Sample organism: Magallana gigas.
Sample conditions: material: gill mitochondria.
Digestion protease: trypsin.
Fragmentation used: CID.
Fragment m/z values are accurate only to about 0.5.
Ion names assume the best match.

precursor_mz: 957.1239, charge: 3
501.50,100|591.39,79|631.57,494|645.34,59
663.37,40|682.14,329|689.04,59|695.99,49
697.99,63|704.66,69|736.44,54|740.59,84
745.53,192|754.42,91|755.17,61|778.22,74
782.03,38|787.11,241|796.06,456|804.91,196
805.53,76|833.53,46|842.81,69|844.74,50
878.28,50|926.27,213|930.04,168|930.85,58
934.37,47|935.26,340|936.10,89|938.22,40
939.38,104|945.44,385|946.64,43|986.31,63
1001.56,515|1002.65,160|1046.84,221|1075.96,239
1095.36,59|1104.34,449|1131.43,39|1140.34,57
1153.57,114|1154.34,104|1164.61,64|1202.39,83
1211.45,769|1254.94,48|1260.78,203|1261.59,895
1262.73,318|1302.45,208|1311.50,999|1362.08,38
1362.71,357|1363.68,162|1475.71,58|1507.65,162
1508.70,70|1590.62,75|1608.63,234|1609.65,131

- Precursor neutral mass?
  The expression (m/z − 1.00728) × 3 evaluates to 2868.350 Da.

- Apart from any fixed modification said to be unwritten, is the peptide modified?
  Yes. Reportable: oxidation on M2.

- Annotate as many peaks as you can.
  591.39 y5, 1001.56 y9, 501.50 y9^2, 1164.61 y10 +Y, 1261.59 y11 +P, 631.57 y11^2, 1362.71 y12 +T, 682.14 y12^2, 1475.71 y13 +L, 1046.84 y19^2, 1104.34 y20^2 +D, 1153.57 y21^2 +V, 1211.45 y22^2 +D, 1260.78 y23^2 +V, 1311.50 y24^2 +T, 663.37 b6, 778.22 b7 +D, 1507.65 b14, 754.42 b14^2, 1608.63 b15 +T, 804.91 b15^2, 935.26 b17^2 +PY, 1362.08 b25^2, 645.34 b6-H2O, 934.37 b9-H2O, 745.53 b14-H2O^2, 1590.62 b15-H2O, 796.06 b15-H2O^2, 1002.65 y9 M+1, 1262.73 y11 M+1, 1363.68 y12 M+1, 1508.70 b14 M+1, 1609.65 b15 M+1

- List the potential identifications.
  TM(+15.99)TVDVDSSYAHALTPYPAEITQSQK
Match confidence: 99%